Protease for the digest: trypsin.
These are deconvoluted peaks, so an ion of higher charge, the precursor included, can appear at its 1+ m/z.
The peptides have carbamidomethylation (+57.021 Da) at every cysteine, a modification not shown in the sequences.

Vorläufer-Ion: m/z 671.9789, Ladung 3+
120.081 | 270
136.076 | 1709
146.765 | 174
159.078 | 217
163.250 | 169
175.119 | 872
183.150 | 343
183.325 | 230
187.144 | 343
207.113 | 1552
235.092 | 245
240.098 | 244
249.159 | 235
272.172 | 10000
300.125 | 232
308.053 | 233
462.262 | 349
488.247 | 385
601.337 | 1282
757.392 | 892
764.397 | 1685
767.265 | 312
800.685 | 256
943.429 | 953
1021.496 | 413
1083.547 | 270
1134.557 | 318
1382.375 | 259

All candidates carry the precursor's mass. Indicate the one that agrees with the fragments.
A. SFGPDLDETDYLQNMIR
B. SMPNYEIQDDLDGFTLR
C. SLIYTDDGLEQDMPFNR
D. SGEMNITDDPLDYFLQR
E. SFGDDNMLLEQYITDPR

E, that is, SFGDDNMLLEQYITDPR. Count of matched b and y ions: 1 for A, 1 for B, 1 for C, 1 for D and 7 for E.

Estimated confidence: firm, 99%
Matched peaks: 120.08 -> Imm-F, 136.08 -> Imm-Y, 175.12 -> y1, 207.11 -> a2, 272.17 -> y2, 488.25 -> y4, 601.34 -> y5, 764.40 -> y6, 767.27 -> b7, 1021.50 -> y8